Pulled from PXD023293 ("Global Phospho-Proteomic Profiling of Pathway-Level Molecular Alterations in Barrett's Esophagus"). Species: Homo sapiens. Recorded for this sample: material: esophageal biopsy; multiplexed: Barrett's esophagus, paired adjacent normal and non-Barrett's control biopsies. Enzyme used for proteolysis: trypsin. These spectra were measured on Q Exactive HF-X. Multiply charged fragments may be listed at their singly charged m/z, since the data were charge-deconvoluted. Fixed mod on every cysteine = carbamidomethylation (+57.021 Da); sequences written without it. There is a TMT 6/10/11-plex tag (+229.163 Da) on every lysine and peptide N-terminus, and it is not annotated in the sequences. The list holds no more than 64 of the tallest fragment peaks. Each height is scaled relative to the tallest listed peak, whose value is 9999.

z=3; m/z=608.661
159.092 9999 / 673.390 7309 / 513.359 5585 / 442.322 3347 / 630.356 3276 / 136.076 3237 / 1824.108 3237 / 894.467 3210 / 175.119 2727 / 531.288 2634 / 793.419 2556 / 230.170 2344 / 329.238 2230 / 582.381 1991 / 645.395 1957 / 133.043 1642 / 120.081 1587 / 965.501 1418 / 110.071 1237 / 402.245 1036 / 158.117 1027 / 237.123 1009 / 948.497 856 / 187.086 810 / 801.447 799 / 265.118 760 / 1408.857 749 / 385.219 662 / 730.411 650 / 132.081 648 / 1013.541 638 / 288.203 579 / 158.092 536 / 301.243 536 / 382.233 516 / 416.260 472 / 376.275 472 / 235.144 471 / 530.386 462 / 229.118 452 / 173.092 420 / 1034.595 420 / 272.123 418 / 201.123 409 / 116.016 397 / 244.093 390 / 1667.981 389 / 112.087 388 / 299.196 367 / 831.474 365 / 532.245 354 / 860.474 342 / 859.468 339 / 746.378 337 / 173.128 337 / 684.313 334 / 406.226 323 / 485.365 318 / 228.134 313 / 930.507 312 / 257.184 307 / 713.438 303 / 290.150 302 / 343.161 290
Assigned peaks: 159.092: imm W | 673.390: b4+ | 513.359: b3+ | 442.322: b2+ | 630.356: y5+ | 136.076: imm Y | 894.467: y7+ | 175.119: y1+ | 531.288: y4+ | 793.419: y6+ | 230.170: cleaved tag | 329.238: b1+ | 645.395: a4+ | 133.043: imm C(cam) | 965.501: y8+ | 402.245: y3+ | 237.123: TY-CO internal | 265.118: TY internal | 385.219: y3-NH3+ | 1013.541: b7-H2O+ | 288.203: y2+ | 158.092: y1-NH3+ | 301.243: a1+ | 229.118: VE internal | 173.092: AT internal | 201.123: VE-CO internal | 244.093: EN internal | 112.087: imm R-NH3 | 831.474: a5+ | 860.474: b5+ iso1 | 859.468: b5+ | 485.365: a3+ | 228.134: NL internal | 930.507: b6+ | 343.161: VEN internal
Leading candidate: VLACWATYVENLR (prob. 99%)
Formula: C80[13C]4H131N20[15N]O22S; Calculated monoisotopic mass: 1822.9603 Da; Explained intensity: 76%; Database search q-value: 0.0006; Protein match: Nesprin-2 (SYNE2, Q8WXH0); Location: 584-596; Neutral mass: 1822.961 Da